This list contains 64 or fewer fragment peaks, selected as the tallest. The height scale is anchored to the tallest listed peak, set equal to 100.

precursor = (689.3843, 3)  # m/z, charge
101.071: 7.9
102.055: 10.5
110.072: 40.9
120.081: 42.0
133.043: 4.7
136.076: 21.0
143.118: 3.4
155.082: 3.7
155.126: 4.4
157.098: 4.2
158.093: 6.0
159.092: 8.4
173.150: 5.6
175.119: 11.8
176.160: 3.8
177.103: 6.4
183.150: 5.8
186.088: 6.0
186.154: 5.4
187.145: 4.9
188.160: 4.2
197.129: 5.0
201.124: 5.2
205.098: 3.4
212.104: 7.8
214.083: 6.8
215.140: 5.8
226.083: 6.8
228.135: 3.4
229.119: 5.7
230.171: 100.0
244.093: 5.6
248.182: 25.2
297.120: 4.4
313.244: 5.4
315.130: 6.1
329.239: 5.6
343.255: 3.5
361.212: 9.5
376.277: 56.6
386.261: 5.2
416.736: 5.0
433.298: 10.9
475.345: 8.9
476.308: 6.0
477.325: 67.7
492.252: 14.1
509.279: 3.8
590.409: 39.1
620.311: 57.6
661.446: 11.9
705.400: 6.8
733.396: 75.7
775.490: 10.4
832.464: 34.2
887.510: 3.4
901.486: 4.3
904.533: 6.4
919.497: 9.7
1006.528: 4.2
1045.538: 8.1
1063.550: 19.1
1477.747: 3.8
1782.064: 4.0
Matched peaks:
y1	376.28
y2	477.33
y3	590.41
y4	661.45
y5	775.49
y6	904.53
b1	361.21
b2	492.25
b3	620.31
b4	733.40
b5	832.46
b6	919.50
b7	1006.53
b8	1063.55
y6-NH3	887.51
b6-H2O	901.49
b8-H2O	1045.54
a4	705.40
internal GV	157.10
internal NA-CO	158.09
internal NA	186.09
internal LT-CO	187.15
internal LT-H2O	197.13
internal VE-CO	201.12
internal LT	215.14
internal EN-H2O	226.08
internal VE	229.12
internal EN	244.09
internal ENA-H2O	297.12
internal ENA	315.13
imm. Q	101.07
imm. E	102.06
cleaved tag	230.17
Best match: [TMT6plex]-MMQLVSSGVENALTK[TMT6plex], 0.99
Modifications: a TMT 6/10/11-plex tag on the N-terminus and a TMT 6/10/11-plex tag on K15 | Calculated mass: 2065.1317 Da | Share of listed intensity explained: 69% | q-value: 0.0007 | From protein: Perilipin-2 (PLIN2, Q99541) | Observed mass: 2065.131 Da | Order not shown by the fragments: none

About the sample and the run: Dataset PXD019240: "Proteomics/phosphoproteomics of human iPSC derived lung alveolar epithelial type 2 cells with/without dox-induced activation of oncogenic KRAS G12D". The biological source of the sample is Homo sapiens. Sample conditions: strain: iPSC line with NKX2-1 GFP and SFTPC tdTomato reporters; material: iPSC-derived alveolar epithelial type 2 cells; genotype: doxycycline-inducible KRAS G12D in AAVS1; extract: whole proteome; tmt mix: doxycycline vs vehicle. Proteolytic enzyme: trypsin. Instrument of acquisition: Q Exactive HF-X. Fragments with a clear isotope pattern were recalculated as singly charged ions.